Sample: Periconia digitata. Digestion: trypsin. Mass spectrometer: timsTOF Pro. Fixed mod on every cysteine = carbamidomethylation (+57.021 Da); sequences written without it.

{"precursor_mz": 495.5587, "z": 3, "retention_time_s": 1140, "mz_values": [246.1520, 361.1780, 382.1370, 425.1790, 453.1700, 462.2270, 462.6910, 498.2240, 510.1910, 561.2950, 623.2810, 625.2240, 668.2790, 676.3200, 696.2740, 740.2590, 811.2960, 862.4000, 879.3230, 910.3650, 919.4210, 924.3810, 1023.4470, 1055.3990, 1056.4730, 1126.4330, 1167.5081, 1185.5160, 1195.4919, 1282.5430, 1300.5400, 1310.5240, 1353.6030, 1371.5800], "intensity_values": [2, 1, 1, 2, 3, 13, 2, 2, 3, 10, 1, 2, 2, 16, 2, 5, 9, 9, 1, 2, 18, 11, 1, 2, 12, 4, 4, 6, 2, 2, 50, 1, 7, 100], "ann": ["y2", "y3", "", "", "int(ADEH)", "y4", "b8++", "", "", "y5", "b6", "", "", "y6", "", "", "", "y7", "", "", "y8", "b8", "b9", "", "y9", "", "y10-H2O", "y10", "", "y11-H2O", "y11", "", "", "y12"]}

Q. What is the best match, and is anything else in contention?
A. LADEHGWDVTDAR (0.99)

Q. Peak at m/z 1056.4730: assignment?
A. Peak at m/z 1056.4730, assigned y9: the last 9 residues (HGWDVTDAR), charge 1+.